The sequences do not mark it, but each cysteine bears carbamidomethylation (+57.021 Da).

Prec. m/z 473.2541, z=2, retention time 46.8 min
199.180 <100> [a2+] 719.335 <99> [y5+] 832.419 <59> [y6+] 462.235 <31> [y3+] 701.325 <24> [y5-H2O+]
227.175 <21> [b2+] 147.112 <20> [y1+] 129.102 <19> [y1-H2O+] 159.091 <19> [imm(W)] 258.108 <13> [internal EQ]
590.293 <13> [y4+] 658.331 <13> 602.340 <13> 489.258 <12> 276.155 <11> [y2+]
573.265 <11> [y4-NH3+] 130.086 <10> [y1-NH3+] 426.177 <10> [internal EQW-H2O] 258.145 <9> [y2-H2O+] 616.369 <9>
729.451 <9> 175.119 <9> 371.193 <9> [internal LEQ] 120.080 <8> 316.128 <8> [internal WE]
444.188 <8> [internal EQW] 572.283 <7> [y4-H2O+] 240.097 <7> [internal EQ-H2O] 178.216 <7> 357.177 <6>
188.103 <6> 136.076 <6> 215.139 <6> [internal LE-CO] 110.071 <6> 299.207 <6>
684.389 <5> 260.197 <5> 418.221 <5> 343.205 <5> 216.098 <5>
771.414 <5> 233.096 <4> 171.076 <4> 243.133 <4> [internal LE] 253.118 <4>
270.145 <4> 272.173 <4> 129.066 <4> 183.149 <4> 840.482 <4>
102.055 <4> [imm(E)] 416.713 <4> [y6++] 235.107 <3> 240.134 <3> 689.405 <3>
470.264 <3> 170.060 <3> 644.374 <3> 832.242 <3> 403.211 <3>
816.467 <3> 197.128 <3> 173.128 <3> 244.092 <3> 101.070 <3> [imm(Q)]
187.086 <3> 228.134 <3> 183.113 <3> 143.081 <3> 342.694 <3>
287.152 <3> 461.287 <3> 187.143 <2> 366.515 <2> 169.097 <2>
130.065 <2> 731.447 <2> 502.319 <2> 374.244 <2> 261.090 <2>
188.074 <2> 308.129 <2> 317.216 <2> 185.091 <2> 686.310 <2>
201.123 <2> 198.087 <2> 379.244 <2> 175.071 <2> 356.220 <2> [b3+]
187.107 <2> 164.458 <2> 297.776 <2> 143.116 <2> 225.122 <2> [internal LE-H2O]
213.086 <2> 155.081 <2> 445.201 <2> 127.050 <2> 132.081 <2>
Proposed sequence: LLEQWEK (prob. 99%)
Mods: none
Formula: C44H68N10O13
Error: -3.3 ppm
Intensity explained: 65%
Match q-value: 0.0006

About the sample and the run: Organism of origin: Homo sapiens. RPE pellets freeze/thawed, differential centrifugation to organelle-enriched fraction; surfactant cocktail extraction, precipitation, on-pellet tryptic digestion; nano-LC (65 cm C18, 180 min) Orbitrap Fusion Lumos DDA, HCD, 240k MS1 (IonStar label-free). Conditions of this sample: material: retinal pigment epithelium, organelle-enriched fraction; clinical group: no AMD (Minnesota Grading System stage 1). The digestion used trypsin. The measurements were made on Orbitrap Fusion Lumos.